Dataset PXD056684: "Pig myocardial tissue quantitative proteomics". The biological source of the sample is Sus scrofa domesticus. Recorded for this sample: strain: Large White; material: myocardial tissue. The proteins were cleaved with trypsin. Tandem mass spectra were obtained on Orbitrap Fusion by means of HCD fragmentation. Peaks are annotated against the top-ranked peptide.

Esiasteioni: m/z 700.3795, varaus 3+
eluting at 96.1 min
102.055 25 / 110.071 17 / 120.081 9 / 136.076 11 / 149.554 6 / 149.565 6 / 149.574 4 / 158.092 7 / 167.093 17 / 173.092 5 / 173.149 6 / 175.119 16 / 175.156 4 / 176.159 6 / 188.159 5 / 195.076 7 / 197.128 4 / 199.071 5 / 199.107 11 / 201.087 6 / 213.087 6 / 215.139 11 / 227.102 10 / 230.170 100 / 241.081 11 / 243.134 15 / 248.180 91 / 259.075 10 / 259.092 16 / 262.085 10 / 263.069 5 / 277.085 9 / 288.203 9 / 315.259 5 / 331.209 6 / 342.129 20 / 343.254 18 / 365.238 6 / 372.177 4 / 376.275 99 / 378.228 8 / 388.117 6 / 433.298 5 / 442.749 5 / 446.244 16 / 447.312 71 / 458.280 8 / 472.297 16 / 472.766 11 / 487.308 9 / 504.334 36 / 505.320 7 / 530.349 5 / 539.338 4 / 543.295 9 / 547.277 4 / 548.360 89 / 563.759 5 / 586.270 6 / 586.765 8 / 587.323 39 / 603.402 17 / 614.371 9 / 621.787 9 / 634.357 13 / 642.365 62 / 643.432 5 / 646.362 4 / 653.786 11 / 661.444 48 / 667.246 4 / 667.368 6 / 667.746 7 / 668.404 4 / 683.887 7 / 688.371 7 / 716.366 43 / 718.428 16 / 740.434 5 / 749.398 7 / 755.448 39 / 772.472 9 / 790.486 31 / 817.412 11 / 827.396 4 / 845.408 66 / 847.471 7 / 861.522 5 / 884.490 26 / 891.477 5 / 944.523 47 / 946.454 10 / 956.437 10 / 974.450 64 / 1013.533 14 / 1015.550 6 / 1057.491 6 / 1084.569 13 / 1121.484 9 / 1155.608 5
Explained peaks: 102.055 is imm(E) | 230.170 is intact tag | 342.129 is int(PED) | 372.177 is int(LEE) | 376.275 is y1 | 446.244 is b2 | 472.766 is y6^2 | 487.308 is y2-17 | 504.334 is y2 | 543.295 is b3 | 603.402 is y3 | 614.371 is a4 | 642.365 is b4 | 718.428 is y4 | 755.448 is b5 | 847.471 is y5 | 884.490 is b6 | 944.523 is y6 | 1013.533 is b7 | 1084.569 is b8 | 1155.608 is b9
Putative IDs: {"(tmt)-SEPVLEEAAPEDVQK(tmt)": "99%"}
Mods: a TMT 6/10/11-plex tag on the N-terminus and a TMT 6/10/11-plex tag on K15 | Chemical formula: C86[13C]8H153N19[15N]2O32 | Calculated monoisotopic mass: 2098.1200 Da | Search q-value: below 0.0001 | Measured neutral mass: 2098.117 Da | Order not shown by the fragments: S1-E2
Likely co-fragmented peptide: (tmt)-LEDEEEM(ox)NAELTAK(tmt)/3 at m/z 699.35, with 447.312 is y2 | 472.297 is b2 | 548.360 is y3 | 587.323 is b3 | 661.444 is y4 | 716.366 is b4 | 790.486 is y5 | 845.408 is b5 | 861.522 is y6 | 974.450 is b6 | 1121.484 is b7